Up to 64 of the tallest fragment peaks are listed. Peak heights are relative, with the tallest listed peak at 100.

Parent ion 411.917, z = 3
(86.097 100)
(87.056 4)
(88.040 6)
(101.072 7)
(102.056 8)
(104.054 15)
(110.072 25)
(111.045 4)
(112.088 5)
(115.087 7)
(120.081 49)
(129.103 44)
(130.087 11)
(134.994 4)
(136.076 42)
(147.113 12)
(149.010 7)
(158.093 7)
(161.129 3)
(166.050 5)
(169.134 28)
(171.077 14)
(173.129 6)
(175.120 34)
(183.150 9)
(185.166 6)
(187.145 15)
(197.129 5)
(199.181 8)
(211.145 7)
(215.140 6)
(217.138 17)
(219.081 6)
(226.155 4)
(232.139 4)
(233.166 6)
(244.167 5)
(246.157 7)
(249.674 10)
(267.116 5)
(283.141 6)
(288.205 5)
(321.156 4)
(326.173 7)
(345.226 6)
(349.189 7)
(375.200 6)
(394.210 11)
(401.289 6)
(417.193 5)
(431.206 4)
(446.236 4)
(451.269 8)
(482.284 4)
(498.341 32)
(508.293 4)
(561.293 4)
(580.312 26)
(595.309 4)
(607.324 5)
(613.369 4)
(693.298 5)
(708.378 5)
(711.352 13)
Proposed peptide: KPGQPLDPLIR [99%]
Mods: none; Molecular formula: C56H96N16O15; Theoretical neutral mass: 1232.7241 Da; Explained intensity: 33%; Backbone bonds with an ion: 7 of 10; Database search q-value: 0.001; Source protein: Phosphate-binding protein (PstS, Q1Q2D4); Species: Kuenenia stuttgartiensis; Precursor neutral mass: 1232.729 Da; Order taken from the database: K1-P2, G3-P5
Assignments: [(86.097, "imm. L/I"), (175.120, "y1"), (498.341, "y4"), (394.210, "b4-NH3"), (249.674, "y4++"), (101.072, "imm. Q"), (158.093, "y1-NH3"), (326.173, "int PLD"), (401.289, "y3"), (283.141, "int PGQ"), (88.040, "imm. D"), (112.088, "imm. R-NH3"), (288.205, "y2"), (613.369, "y5"), (226.155, "b2"), (508.293, "b5")]

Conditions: Organisms in this study: Candidatus Kuenenia stuttgartensis and Candidatus Brocadia sapporoensis. Recorded for this sample: material: enrichment culture biomass. Proteolysis: trypsin. Instrument used: Q Exactive. Fragmentation used: HCD.